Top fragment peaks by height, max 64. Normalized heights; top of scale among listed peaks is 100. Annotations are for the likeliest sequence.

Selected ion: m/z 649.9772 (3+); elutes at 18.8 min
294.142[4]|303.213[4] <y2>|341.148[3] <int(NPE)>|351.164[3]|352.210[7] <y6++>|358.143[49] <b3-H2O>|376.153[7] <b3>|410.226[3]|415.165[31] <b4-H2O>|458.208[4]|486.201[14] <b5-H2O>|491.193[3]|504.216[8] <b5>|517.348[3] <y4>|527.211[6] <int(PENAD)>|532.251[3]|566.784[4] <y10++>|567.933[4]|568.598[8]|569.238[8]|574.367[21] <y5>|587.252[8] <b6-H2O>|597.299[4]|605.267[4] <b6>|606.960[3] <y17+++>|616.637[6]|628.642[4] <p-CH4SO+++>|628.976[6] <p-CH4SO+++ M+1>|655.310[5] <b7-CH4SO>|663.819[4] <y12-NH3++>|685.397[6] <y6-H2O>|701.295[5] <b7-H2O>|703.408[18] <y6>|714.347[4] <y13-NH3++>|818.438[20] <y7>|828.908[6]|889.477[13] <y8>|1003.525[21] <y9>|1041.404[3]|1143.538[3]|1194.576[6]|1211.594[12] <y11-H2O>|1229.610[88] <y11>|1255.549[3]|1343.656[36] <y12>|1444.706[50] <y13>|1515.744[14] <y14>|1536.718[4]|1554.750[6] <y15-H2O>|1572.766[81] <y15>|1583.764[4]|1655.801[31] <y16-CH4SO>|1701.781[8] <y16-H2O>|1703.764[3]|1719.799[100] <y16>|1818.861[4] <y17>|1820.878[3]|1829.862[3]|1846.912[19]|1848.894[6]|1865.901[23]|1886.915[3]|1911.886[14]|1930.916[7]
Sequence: EVM[Oxidation]GATNPENADEGTIRK, confident
Calculated monoisotopic mass: 1946.9004 Da
Mass error: +4.8 ppm
Bond coverage: 15 of 17
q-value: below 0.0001
Protein match: Nucleoside diphosphate kinase (ndk, B8GW43)
Residues: 87-104

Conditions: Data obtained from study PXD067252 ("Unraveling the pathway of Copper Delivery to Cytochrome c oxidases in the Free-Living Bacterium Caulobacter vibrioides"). The sample under study is from Caulobacter vibrioides NA1000. Experimental condition: strain: NA1000; material: whole cells. Protein cleavage by trypsin. Spectra from timsTOF Pro.